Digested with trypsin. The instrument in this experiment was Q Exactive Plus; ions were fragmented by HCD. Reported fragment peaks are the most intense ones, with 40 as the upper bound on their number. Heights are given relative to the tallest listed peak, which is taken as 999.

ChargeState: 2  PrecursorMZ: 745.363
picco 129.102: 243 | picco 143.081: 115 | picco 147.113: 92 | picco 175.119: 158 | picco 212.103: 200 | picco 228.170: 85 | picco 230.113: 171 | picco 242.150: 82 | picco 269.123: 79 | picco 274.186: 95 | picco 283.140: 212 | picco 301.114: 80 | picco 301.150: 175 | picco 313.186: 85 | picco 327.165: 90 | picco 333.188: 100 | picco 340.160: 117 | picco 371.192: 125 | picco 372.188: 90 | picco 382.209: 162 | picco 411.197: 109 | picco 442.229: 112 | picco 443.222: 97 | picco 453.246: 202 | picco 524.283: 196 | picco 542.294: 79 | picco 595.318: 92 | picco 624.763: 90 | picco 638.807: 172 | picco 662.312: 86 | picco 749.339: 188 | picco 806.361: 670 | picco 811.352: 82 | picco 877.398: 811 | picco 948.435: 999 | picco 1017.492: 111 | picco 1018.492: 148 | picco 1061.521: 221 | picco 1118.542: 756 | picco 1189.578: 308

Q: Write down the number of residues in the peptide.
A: It has 17 residues.

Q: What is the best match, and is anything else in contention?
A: AASAAGLAAGSAEETGR [very high]

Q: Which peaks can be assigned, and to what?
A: 143.081 b2, 175.119 y1, 212.103 b3-H2O, 230.113 b3, 242.150 AGL internal, 283.140 b4-H2O, 301.150 b4, 313.186 AAGL internal, 333.188 y3, 372.188 b5, 411.197 b6-H2O, 524.283 b7-H2O, 542.294 b7, 595.318 b8-H2O, 662.312 y6, 749.339 y7, 806.361 y8, 877.398 y9, 948.435 y10, 1061.521 y11, 1118.542 y12, 1189.578 y13